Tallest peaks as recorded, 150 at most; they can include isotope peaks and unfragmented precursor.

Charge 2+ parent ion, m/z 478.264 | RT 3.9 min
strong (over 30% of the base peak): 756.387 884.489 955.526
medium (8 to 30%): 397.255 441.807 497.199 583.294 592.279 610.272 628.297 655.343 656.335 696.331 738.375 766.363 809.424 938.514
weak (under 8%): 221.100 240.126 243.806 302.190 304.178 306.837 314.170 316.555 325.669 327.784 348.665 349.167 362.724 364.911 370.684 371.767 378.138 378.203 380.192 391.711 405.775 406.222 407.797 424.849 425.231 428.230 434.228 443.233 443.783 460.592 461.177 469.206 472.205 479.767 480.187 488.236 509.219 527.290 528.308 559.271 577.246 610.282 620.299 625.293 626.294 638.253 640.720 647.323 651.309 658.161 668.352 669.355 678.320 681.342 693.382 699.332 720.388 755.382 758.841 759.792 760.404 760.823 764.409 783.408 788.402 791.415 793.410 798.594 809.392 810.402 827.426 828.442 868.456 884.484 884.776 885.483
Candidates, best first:
  AKTEEHLK - very high, 99%
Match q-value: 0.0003
Protein's organism: Caulobacter vibrioides
Residues the ladder does not order: L7-K8
Ions assigned:
- 348.665: b6^2
- 380.192: int. EHL
- 397.255: y3
- 434.228: y7-NH3^2
- 488.236: int. KTEE
- 497.199: int. TEEH
- 559.271: b5
- 655.343: y5
- 678.320: b6-H2O
- 696.331: b6
- 738.375: y6-H2O
- 756.387: y6
- 884.484: y7
- 885.483: y7 M+1
- 955.526: precursor

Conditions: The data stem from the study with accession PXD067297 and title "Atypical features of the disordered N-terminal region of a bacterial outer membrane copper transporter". The sample material stems from Caulobacter vibrioides NA1000. Recorded for this sample: strain: NA1000; medium: PYE. The protease used was trypsin. Instrument | timsTOF Pro.